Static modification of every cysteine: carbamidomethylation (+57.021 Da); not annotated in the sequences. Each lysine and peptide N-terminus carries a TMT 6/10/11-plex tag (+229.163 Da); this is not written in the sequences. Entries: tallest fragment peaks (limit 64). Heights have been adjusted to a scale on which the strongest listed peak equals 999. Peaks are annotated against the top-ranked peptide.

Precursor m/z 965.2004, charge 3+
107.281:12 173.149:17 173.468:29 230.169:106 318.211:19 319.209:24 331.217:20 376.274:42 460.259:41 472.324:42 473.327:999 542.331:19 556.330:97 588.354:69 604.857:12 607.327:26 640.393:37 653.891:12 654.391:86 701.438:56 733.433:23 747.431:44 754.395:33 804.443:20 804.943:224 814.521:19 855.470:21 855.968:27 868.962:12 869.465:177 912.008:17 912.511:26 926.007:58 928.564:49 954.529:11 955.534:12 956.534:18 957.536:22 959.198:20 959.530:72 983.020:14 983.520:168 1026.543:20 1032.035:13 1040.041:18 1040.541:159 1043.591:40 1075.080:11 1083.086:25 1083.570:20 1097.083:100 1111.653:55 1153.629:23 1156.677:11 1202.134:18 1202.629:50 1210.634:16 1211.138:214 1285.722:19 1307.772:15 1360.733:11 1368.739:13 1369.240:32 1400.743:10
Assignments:
ion	m/z
y1 +K	376.274
y2 +P	473.327
y3 +D	588.354
y4 +L	701.438
y5 +L	814.521
y6 +N	928.564
y7 +D	1043.591
y8 +I	1156.677
y9 +E	1285.722
y10 +D	1400.743
b1 +T	331.217
b2 +E	460.259
b3 +F	607.327
b4 +F	754.395
b5 +K	1111.653
b5++	556.330
b6++ +P	604.857
b7 +V	1307.772
b7++	654.391
b8++ +W	747.431
b9++ +D	804.943
b10++ +E	869.465
b11++ +I	926.007
b12++ +D	983.520
b13++ +N	1040.541
b14++ +L	1097.083
b15++ +L	1153.629
b16++ +D	1211.138
b13-NH3++	1032.035
b16-H2O++	1202.134
b16-NH3++	1202.629
prec-H2O+++	959.198
prec-NH3+++	959.530
whole tag	230.169
Best hit: TEFFKPVWDEIDNLLDPK (confident)
Formula: C128[13C]12H212N25[15N]3O37
Calculated mass: 2892.5882 Da

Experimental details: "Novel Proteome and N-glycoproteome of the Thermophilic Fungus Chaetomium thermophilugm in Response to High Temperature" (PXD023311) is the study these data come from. The sample comes from Thermochaetoides thermophila. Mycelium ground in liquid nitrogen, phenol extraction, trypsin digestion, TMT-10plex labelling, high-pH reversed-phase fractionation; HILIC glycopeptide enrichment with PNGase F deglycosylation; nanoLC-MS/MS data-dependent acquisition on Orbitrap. Recorded for this sample: strain: CGMCC 3.17990; material: mycelium; medium: CCM medium; time: 3 days growth; temperature: 30, 50 and 55 °C mixed in one TMT set; fraction: 7. Peptides were produced with trypsin as the protease. Acquisition details: instrument Q Exactive Plus, fragmentation HCD.